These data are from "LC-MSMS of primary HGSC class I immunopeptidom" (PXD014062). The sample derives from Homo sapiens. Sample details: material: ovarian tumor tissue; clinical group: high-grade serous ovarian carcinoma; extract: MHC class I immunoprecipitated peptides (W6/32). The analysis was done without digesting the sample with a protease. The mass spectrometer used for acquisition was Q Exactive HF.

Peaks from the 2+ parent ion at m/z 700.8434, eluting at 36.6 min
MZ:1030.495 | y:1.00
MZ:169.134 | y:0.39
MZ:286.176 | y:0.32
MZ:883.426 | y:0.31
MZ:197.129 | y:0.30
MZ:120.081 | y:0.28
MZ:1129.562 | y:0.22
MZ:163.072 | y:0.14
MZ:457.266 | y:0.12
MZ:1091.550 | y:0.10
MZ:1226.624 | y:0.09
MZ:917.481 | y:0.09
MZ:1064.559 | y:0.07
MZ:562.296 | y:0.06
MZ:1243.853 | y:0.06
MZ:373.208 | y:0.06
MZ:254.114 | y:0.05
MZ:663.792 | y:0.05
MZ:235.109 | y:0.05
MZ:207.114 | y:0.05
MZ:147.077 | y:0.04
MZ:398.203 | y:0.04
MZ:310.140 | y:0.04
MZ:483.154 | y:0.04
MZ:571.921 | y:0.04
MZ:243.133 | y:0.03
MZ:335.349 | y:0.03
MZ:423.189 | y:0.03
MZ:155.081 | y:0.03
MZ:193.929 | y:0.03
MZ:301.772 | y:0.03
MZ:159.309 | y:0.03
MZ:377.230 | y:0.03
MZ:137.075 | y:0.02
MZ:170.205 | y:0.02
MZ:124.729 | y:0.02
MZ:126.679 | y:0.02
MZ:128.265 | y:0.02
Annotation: [(163.072, "y2"), (310.140, "y3"), (883.426, "y9"), (1030.495, "y10"), (1129.562, "y11"), (1226.624, "y12"), (1091.550, "b11"), (254.114, "b3-H2O"), (147.077, "a2"), (169.134, "internal PV-CO"), (197.129, "internal PV"), (207.114, "internal FS-CO"), (235.109, "internal FS"), (120.081, "Imm-F")]
Candidates, best first: {"SSPVFTSRSAAFSG": "90%"}
Modified residues: none
Formula: C61H93N17O21
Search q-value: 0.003
Protein match: Keratin, type II cytoskeletal 7 (KRT7, P08729)
Location: 6-19
Protein's organism: Homo sapiens